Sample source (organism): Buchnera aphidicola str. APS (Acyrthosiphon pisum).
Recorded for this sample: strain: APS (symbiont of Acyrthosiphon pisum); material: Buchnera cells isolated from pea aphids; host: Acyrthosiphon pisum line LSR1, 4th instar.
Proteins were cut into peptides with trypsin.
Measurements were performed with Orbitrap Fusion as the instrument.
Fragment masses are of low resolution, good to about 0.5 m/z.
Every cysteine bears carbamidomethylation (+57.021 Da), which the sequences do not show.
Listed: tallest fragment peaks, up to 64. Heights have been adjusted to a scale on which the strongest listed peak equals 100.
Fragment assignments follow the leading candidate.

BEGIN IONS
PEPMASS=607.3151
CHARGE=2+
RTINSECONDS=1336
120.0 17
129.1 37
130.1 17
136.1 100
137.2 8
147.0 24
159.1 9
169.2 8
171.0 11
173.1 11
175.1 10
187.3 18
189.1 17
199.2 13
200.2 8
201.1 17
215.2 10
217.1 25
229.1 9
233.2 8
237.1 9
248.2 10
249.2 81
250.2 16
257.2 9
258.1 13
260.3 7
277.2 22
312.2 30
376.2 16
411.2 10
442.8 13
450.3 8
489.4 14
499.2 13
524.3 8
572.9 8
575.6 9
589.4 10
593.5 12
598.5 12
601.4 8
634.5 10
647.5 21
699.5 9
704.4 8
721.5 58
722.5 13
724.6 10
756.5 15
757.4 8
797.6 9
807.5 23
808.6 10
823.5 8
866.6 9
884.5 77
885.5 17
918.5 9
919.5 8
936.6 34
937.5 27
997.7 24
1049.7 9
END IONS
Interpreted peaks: 147.0 = y_1, 634.5 = y_5, 721.5 = y_6, 884.5 = y_7, 442.8 = y_7(2+), 997.7 = y_8, 217.1 = b_2, 823.5 = b_7, 129.1 = y_1-H2O, 277.2 = y_2-NH3, 704.4 = y_6-NH3, 199.2 = b_2-H2O, 312.2 = b_3-H2O, 189.1 = a_2, 598.5 = precursor-H2O(2+), 120.0 = immonium F, 136.1 = immonium Y, 722.5 = y_6 iso1, 885.5 = y_7 iso1
Candidates, best first: {"DTLYSSRPFK": "99%"}
Calculated mass: 1212.6139 Da
Precursor error: +1.4 ppm
Backbone bonds with an ion: 6 of 9
Measured neutral mass: 1212.616 Da